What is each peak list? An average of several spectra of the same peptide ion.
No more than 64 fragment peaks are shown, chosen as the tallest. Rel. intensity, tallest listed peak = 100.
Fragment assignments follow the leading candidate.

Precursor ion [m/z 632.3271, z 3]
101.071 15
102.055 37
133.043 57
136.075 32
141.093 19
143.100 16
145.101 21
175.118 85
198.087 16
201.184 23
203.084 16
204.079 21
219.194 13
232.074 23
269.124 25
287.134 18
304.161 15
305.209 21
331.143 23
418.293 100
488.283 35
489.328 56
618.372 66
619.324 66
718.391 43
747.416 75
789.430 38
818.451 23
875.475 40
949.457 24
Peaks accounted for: y1 +R = 175.118 | y2 +E = 304.161 | y4 +AL = 488.283 | y5 +M = 619.324 | y6 +V = 718.391 | y7 +A = 789.430 | y8 +C(cam) = 949.457 | b1 +(itraq8)-I = 418.293 | b2 +A = 489.328 | b3 +E = 618.372 | b4 +E = 747.416 | b5 +A = 818.451 | b6 +G = 875.475 | y2-NH3 = 287.134 | internal MA = 203.084 | internal AC(cam)-CO = 204.079 | internal AC(cam) = 232.074 | internal C(cam)AV = 331.143 | imm. E = 102.055 | imm. C(cam) = 133.043 | whole tag = 305.209
Best match: (itraq8)-IAEEAGAC(cam)AVMALER 0.99
Calculated mass: 1893.9595 Da | Share of listed intensity explained: 83% | Cleavages seen: 13 of 14

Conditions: Organism(s): Arabidopsis thaliana. Ions fragmented via HCD.